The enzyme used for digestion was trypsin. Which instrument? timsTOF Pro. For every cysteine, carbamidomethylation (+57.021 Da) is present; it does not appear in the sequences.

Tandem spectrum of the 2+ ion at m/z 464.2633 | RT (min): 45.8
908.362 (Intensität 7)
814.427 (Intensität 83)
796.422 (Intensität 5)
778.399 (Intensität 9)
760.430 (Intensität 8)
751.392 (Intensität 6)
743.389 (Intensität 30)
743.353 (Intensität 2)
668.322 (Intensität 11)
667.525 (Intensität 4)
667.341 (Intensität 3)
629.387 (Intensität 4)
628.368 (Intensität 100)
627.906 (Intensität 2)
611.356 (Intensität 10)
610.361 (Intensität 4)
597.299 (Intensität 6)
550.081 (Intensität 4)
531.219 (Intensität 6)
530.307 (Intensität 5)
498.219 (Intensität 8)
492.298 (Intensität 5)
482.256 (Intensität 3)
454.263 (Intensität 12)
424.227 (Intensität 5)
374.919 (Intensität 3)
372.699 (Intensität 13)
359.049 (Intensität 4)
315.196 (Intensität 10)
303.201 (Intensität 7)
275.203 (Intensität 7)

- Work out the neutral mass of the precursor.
  926.512 Da; that is (m/z − 1.00728) times 2.

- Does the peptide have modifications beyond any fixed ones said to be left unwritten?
  No, nothing to report.

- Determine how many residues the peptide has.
  It contains 9 residues.

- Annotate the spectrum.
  [(303.201, "y3 +GVK"), (628.368, "y6 +PLD"), (743.389, "y7 +D"), (814.427, "y8 +A"), (610.361, "y6-H2O"), (796.422, "y8-H2O")]

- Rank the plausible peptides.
  IADPLDGVK
Estimated confidence: 0.99

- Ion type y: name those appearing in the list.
  y3, y6, y7 and y8.

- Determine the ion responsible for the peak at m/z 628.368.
  The peak at m/z 628.368 belongs to y6, i.e. the last 6 residues (PLDGVK), charge 1+.

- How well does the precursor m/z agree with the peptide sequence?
  Against the calculated m/z of 464.2609, the error is +5.1 ppm.